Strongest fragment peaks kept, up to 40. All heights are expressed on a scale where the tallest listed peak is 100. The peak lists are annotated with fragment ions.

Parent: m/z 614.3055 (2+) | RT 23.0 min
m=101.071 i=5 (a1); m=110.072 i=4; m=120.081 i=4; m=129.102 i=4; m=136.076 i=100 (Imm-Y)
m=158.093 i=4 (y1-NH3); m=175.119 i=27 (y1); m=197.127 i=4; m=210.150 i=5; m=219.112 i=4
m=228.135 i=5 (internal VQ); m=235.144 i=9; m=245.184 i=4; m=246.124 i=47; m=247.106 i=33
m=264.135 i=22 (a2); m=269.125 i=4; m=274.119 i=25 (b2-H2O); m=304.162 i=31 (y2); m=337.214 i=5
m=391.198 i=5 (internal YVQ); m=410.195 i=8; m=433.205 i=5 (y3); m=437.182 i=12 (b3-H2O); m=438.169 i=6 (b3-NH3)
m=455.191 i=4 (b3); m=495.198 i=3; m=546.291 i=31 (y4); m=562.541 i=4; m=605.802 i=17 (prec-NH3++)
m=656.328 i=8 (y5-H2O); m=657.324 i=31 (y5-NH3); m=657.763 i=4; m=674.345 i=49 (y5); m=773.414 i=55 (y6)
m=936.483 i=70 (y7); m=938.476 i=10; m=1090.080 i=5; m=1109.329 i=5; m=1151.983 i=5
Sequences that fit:
* QYYVQLEER (near certain)
Modifications: none
Formula: C55H82N14O18
Theoretical neutral mass: 1226.5932 Da
Error: +2.7 ppm
Bonds covered: 7 of 8
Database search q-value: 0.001
Protein: RNA helicase (ACA1_349660, L8GJC9)
Protein positions: 266-274
Protein's organism: Acanthamoeba castellanii
Measured neutral mass: 1226.596 Da

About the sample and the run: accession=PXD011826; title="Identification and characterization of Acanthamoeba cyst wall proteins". The origin of the sample is Acanthamoeba castellanii str. Neff. Conditions of this sample: strain: Neff; material: purified mature cyst walls. The peptides come from proteins digested with trypsin.